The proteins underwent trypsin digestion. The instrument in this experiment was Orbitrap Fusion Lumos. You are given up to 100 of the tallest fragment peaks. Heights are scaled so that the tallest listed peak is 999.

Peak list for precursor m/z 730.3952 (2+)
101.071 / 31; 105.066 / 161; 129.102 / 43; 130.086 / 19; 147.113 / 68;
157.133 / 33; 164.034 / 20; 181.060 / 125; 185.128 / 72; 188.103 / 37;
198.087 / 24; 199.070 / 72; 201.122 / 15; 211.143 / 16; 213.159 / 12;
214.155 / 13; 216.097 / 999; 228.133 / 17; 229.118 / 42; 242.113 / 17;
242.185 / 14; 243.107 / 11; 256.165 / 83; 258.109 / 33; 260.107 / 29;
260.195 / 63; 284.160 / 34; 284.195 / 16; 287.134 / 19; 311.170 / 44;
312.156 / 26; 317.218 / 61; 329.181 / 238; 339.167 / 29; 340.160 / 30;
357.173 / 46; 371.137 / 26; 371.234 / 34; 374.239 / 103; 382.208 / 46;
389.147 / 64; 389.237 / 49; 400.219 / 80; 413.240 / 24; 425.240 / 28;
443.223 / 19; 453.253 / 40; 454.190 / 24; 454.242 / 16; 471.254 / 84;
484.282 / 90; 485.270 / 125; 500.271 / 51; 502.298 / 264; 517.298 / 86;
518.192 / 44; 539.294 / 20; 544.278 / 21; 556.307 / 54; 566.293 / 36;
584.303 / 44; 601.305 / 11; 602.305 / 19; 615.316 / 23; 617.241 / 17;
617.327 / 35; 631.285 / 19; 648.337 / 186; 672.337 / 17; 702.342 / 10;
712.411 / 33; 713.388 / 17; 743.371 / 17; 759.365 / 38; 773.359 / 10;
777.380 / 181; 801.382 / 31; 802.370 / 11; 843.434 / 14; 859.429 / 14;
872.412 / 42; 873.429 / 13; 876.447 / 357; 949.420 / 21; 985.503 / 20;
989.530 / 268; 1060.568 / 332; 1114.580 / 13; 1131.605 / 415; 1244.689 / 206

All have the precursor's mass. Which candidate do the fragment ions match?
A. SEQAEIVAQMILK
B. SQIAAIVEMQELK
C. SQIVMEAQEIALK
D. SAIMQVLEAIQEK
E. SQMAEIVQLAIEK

SQIAAIVEMQELK, candidate B.

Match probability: 0.99
Identified fragments: 147.113 is y1+, 260.195 is y2+, 389.237 is y3+, 517.298 is y4+, 648.337 is y5+, 777.380 is y6+, 876.447 is y7+, 989.530 is y8+, 1060.568 is y9+, 1131.605 is y10+, 1244.689 is y11+, 216.097 is b2+, 329.181 is b3+, 400.219 is b4+, 471.254 is b5+, 129.102 is y1-H2O+, 130.086 is y1-NH3+, 242.185 is y2-H2O+, 500.271 is y4-NH3+, 759.365 is y6-H2O+, 859.429 is y7-NH3+, 1114.580 is y10-NH3+, 198.087 is b2-H2O+, 199.070 is b2-NH3+, 311.170 is b3-H2O+, 312.156 is b3-NH3+, 382.208 is b4-H2O+, 188.103 is a2+, 157.133 is int. IA-CO, 185.128 is int. IA, 201.122 is int. VE-CO, 213.159 is int. IV, 229.118 is int. VE, 256.165 is int. IAA, 258.109 is int. QE, 260.107 is int. MQ, 284.195 is int. AIV, 371.137 is int. EMQ-H2O, 389.147 is int. EMQ, 413.240 is int. AIVE, 518.192 is int. EMQE, 101.071 is imm. Q